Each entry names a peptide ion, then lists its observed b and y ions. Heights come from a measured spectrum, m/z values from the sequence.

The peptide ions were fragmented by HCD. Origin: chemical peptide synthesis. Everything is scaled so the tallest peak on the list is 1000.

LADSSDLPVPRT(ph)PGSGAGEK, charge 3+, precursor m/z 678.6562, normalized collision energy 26
m/z:147.113 | y:30 | assignment:y1
m/z:185.128 | y:300 | assignment:b2
m/z:300.155 | y:130 | assignment:b3
m/z:333.177 | y:20 | assignment:y3
m/z:387.187 | y:40 | assignment:b4
m/z:461.235 | y:10 | assignment:y5
m/z:474.219 | y:20 | assignment:b5
m/z:520.232 | y:20 | assignment:y10²⁺
m/z:548.267 | y:10 | assignment:y6
m/z:568.758 | y:250 | assignment:y11²⁺
m/z:589.246 | y:90 | assignment:b6
m/z:605.289 | y:10 | assignment:y7
m/z:666.819 | y:810 | assignment:y13²⁺
m/z:702.342 | y:280 | assignment:y8
m/z:723.361 | y:260 | assignment:y14²⁺
m/z:780.875 | y:230 | assignment:y15²⁺
m/z:824.391 | y:270 | assignment:y16²⁺
m/z:867.907 | y:350 | assignment:y17²⁺
m/z:898.452 | y:30 | assignment:b9
m/z:925.420 | y:1000 | assignment:y18²⁺
m/z:960.939 | y:370 | assignment:y19²⁺
m/z:1136.510 | y:70 | assignment:y11
m/z:1332.620 | y:20 | assignment:b12

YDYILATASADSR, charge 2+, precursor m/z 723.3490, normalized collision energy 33
m/z:175.119 | y:50 | assignment:y1
m/z:262.151 | y:550 | assignment:y2
m/z:279.098 | y:510 | assignment:b2
m/z:377.178 | y:30 | assignment:y3
m/z:442.161 | y:580 | assignment:b3
m/z:448.215 | y:50 | assignment:y4
m/z:535.247 | y:180 | assignment:y5
m/z:555.245 | y:110 | assignment:b4
m/z:606.284 | y:230 | assignment:y6
m/z:668.329 | y:20 | assignment:b5
m/z:707.332 | y:560 | assignment:y7
m/z:778.369 | y:940 | assignment:y8
m/z:891.453 | y:1000 | assignment:y9
m/z:1004.537 | y:210 | assignment:y10
m/z:1167.600 | y:70 | assignment:y11
m/z:1282.627 | y:30 | assignment:y12

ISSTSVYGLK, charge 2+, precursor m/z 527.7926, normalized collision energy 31
m/z:147.113 | y:30 | assignment:y1
m/z:201.123 | y:280 | assignment:b2
m/z:260.197 | y:10 | assignment:y2
m/z:317.218 | y:100 | assignment:y3
m/z:384.219 | y:10 | assignment:y7²⁺
m/z:480.282 | y:160 | assignment:y4
m/z:579.350 | y:50 | assignment:y5
m/z:666.382 | y:180 | assignment:y6
m/z:767.430 | y:170 | assignment:y7
m/z:854.462 | y:880 | assignment:y8
m/z:941.494 | y:1000 | assignment:y9

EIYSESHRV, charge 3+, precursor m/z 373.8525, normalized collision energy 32
m/z:118.086 | y:110 | assignment:y1
m/z:206.127 | y:60 | assignment:y3²⁺
m/z:249.643 | y:160 | assignment:y4²⁺
m/z:274.187 | y:160 | assignment:y2
m/z:314.164 | y:60 | assignment:y5²⁺
m/z:357.680 | y:400 | assignment:y6²⁺
m/z:411.246 | y:230 | assignment:y3
m/z:439.212 | y:110 | assignment:y7²⁺
m/z:498.278 | y:1000 | assignment:y4
m/z:627.321 | y:500 | assignment:y5
m/z:714.353 | y:890 | assignment:y6
m/z:877.416 | y:30 | assignment:y7

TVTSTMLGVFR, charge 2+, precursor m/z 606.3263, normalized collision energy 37
m/z:175.119 | y:280 | assignment:y1
m/z:201.123 | y:440 | assignment:b2
m/z:302.171 | y:50 | assignment:b3
m/z:322.187 | y:80 | assignment:y2
m/z:421.256 | y:30 | assignment:y3
m/z:478.277 | y:320 | assignment:y4
m/z:591.361 | y:240 | assignment:y5
m/z:722.402 | y:250 | assignment:y6
m/z:823.449 | y:260 | assignment:y7
m/z:910.482 | y:340 | assignment:y8
m/z:1011.529 | y:1000 | assignment:y9

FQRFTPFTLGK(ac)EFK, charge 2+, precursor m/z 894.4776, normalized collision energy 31
m/z:147.113 | y:420 | assignment:y1
m/z:276.134 | y:150 | assignment:b2
m/z:294.181 | y:1000 | assignment:y2
m/z:423.224 | y:310 | assignment:y3
m/z:432.235 | y:230 | assignment:b3
m/z:513.264 | y:30 | assignment:b8²⁺
m/z:579.304 | y:130 | assignment:b4
m/z:593.329 | y:200 | assignment:y4
m/z:598.317 | y:50 | assignment:b10²⁺
m/z:650.351 | y:630 | assignment:y5
m/z:680.352 | y:690 | assignment:b5
m/z:683.369 | y:110 | assignment:b11²⁺
m/z:747.891 | y:120 | assignment:b12²⁺
m/z:756.914 | y:100 | assignment:y12²⁺
m/z:763.435 | y:310 | assignment:y6
m/z:820.943 | y:70 | assignment:y13²⁺
m/z:821.425 | y:70 | assignment:b13²⁺
m/z:864.483 | y:240 | assignment:y7
m/z:924.473 | y:340 | assignment:b7
m/z:1011.551 | y:50 | assignment:y8
m/z:1025.520 | y:380 | assignment:b8
m/z:1108.604 | y:610 | assignment:y9
m/z:1138.604 | y:600 | assignment:b9
m/z:1195.626 | y:430 | assignment:b10
m/z:1209.651 | y:90 | assignment:y10
m/z:1356.720 | y:140 | assignment:y11
m/z:1365.731 | y:370 | assignment:b11
m/z:1494.774 | y:820 | assignment:b12
m/z:1512.821 | y:20 | assignment:y12
m/z:1641.842 | y:150 | assignment:b13

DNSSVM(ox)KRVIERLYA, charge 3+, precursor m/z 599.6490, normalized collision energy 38
m/z:230.077 | y:974 | assignment:b2
m/z:253.118 | y:132 | assignment:y2
m/z:317.109 | y:79 | assignment:b3
m/z:510.303 | y:237 | assignment:y8²⁺
m/z:522.303 | y:184 | assignment:y4
m/z:574.351 | y:342 | assignment:y9²⁺
m/z:647.869 | y:395 | assignment:y10²⁺
m/z:651.346 | y:184 | assignment:y5
m/z:697.403 | y:421 | assignment:y11²⁺
m/z:740.919 | y:579 | assignment:y12²⁺
m/z:764.430 | y:184 | assignment:y6
m/z:784.435 | y:1000 | assignment:y13²⁺
m/z:841.456 | y:132 | assignment:y14²⁺
m/z:863.499 | y:211 | assignment:y7

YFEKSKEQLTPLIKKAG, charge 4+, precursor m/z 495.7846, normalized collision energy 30
m/z:147.076 | y:70 | assignment:y2
m/z:258.679 | y:80 | assignment:y5²⁺
m/z:275.171 | y:280 | assignment:y3
m/z:311.139 | y:380 | assignment:b2
m/z:363.747 | y:1000 | assignment:y7²⁺
m/z:385.201 | y:20 | assignment:b9³⁺
m/z:403.266 | y:560 | assignment:y4
m/z:414.271 | y:210 | assignment:y8²⁺
m/z:418.884 | y:80 | assignment:b10³⁺
m/z:440.182 | y:80 | assignment:b3
m/z:451.235 | y:60 | assignment:b11³⁺
m/z:456.727 | y:30 | assignment:b7²⁺
m/z:470.813 | y:60 | assignment:y9²⁺
m/z:471.621 | y:120 | assignment:y13³⁺
m/z:514.319 | y:220 | assignment:y14³⁺
m/z:516.350 | y:520 | assignment:y5
m/z:520.756 | y:70 | assignment:b8²⁺
m/z:534.842 | y:60 | assignment:y10²⁺
m/z:557.333 | y:610 | assignment:y15³⁺
m/z:577.298 | y:70 | assignment:b9²⁺
m/z:599.364 | y:40 | assignment:y11²⁺
m/z:606.356 | y:720 | assignment:y16³⁺
m/z:627.822 | y:330 | assignment:b10²⁺
m/z:629.434 | y:130 | assignment:y6
m/z:655.309 | y:20 | assignment:b5
m/z:676.348 | y:120 | assignment:b11²⁺
m/z:706.927 | y:130 | assignment:y13²⁺
m/z:726.487 | y:870 | assignment:y7
m/z:732.890 | y:90 | assignment:b12²⁺
m/z:770.975 | y:90 | assignment:y14²⁺
m/z:827.535 | y:100 | assignment:y8

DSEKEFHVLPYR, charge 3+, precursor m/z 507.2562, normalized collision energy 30
m/z:175.119 | y:180 | assignment:y1
m/z:203.066 | y:80 | assignment:b2
m/z:218.121 | y:70 | assignment:y3²⁺
m/z:274.663 | y:20 | assignment:y4²⁺
m/z:392.727 | y:130 | assignment:y6²⁺
m/z:435.235 | y:1000 | assignment:y3
m/z:437.190 | y:820 | assignment:b7²⁺
m/z:466.261 | y:150 | assignment:y7²⁺
m/z:486.725 | y:210 | assignment:b8²⁺
m/z:530.782 | y:110 | assignment:y8²⁺
m/z:543.267 | y:60 | assignment:b9²⁺
m/z:548.319 | y:930 | assignment:y4
m/z:589.246 | y:90 | assignment:b5
m/z:594.830 | y:230 | assignment:y9²⁺
m/z:647.388 | y:650 | assignment:y5
m/z:659.351 | y:140 | assignment:y10²⁺
m/z:702.867 | y:20 | assignment:y11²⁺
m/z:736.315 | y:180 | assignment:b6
m/z:784.446 | y:100 | assignment:y6
m/z:873.374 | y:290 | assignment:b7
m/z:931.515 | y:30 | assignment:y7
m/z:972.442 | y:50 | assignment:b8

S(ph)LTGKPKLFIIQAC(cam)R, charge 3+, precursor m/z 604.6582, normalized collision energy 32
m/z:175.119 | y:180 | assignment:y1
m/z:324.168 | y:90 | assignment:y5²⁺
m/z:335.150 | y:60 | assignment:y2
m/z:382.137 | y:30 | assignment:b3
m/z:406.187 | y:330 | assignment:y3
m/z:534.245 | y:880 | assignment:y4
m/z:623.360 | y:210 | assignment:y10²⁺
m/z:639.865 | y:60 | assignment:b11²⁺
m/z:647.329 | y:1000 | assignment:y5
m/z:715.919 | y:130 | assignment:y12²⁺
m/z:760.413 | y:510 | assignment:y6
m/z:766.443 | y:200 | assignment:y13²⁺
m/z:907.482 | y:330 | assignment:y7
m/z:1020.566 | y:100 | assignment:y8
m/z:1245.714 | y:60 | assignment:y10

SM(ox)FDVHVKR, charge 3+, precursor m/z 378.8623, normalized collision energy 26
m/z:175.119 | y:70 | assignment:y1
m/z:235.075 | y:90 | assignment:b2
m/z:270.174 | y:150 | assignment:y4²⁺
m/z:303.214 | y:70 | assignment:y2
m/z:319.708 | y:390 | assignment:y5²⁺
m/z:377.222 | y:170 | assignment:y6²⁺
m/z:402.282 | y:180 | assignment:y3
m/z:450.756 | y:1000 | assignment:y7²⁺
m/z:497.170 | y:20 | assignment:b4
m/z:524.274 | y:140 | assignment:y8²⁺
m/z:539.341 | y:130 | assignment:y4
m/z:638.410 | y:50 | assignment:y5
m/z:753.437 | y:40 | assignment:y6

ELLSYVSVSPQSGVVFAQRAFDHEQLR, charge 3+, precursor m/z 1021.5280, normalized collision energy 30
m/z:175.119 | y:96 | assignment:y1
m/z:243.134 | y:301 | assignment:b2
m/z:356.218 | y:82 | assignment:b3
m/z:416.262 | y:68 | assignment:y3
m/z:443.250 | y:68 | assignment:b4
m/z:606.313 | y:55 | assignment:b5
m/z:682.363 | y:658 | assignment:y5
m/z:705.382 | y:55 | assignment:b6
m/z:759.384 | y:41 | assignment:y12²⁺
m/z:792.414 | y:14 | assignment:b7
m/z:886.963 | y:27 | assignment:y15²⁺
m/z:930.479 | y:41 | assignment:y16²⁺
m/z:994.508 | y:41 | assignment:y17²⁺
m/z:1015.496 | y:14 | assignment:y8
m/z:1043.035 | y:699 | assignment:y18²⁺
m/z:1086.551 | y:986 | assignment:y19²⁺
m/z:1136.085 | y:301 | assignment:y20²⁺
m/z:1171.597 | y:123 | assignment:y9
m/z:1179.601 | y:1000 | assignment:y21²⁺
m/z:1229.135 | y:521 | assignment:y22²⁺
m/z:1310.667 | y:192 | assignment:y23²⁺
m/z:1354.183 | y:192 | assignment:y24²⁺
m/z:1410.725 | y:41 | assignment:y25²⁺

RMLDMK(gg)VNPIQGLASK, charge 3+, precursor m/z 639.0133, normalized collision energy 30
m/z:147.113 | y:100 | assignment:y1
m/z:201.120 | y:20 | assignment:b3²⁺
m/z:234.145 | y:80 | assignment:y2
m/z:288.149 | y:20 | assignment:b2
m/z:305.182 | y:80 | assignment:y3
m/z:401.233 | y:80 | assignment:b3
m/z:407.245 | y:410 | assignment:y8²⁺
m/z:418.266 | y:30 | assignment:y4
m/z:445.223 | y:100 | assignment:b6²⁺
m/z:464.267 | y:70 | assignment:y9²⁺
m/z:475.287 | y:190 | assignment:y5
m/z:494.757 | y:120 | assignment:b7²⁺
m/z:516.260 | y:280 | assignment:b4
m/z:551.778 | y:130 | assignment:b8²⁺
m/z:600.305 | y:100 | assignment:b9²⁺
m/z:603.346 | y:300 | assignment:y6
m/z:647.300 | y:310 | assignment:b5
m/z:656.847 | y:80 | assignment:b10²⁺
m/z:716.430 | y:130 | assignment:y7
m/z:720.876 | y:20 | assignment:b11²⁺
m/z:749.387 | y:30 | assignment:b12²⁺
m/z:813.483 | y:1000 | assignment:y8
m/z:889.438 | y:220 | assignment:b6
m/z:927.526 | y:410 | assignment:y9
m/z:988.507 | y:170 | assignment:b7
m/z:1026.594 | y:120 | assignment:y10
m/z:1102.550 | y:190 | assignment:b8

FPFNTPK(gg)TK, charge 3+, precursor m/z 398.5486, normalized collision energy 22
m/z:147.113 | y:70 | assignment:y1
m/z:245.128 | y:180 | assignment:b2
m/z:248.160 | y:300 | assignment:y2
m/z:294.179 | y:420 | assignment:y4²⁺
m/z:344.703 | y:60 | assignment:y5²⁺
m/z:392.197 | y:130 | assignment:b3
m/z:473.743 | y:40 | assignment:b7²⁺
m/z:475.259 | y:80 | assignment:y7²⁺
m/z:490.298 | y:260 | assignment:y3
m/z:506.240 | y:370 | assignment:b4
m/z:523.785 | y:610 | assignment:y8²⁺
m/z:587.351 | y:1000 | assignment:y4
m/z:607.287 | y:210 | assignment:b5
m/z:688.399 | y:70 | assignment:y5
m/z:802.442 | y:80 | assignment:y6
m/z:949.510 | y:20 | assignment:y7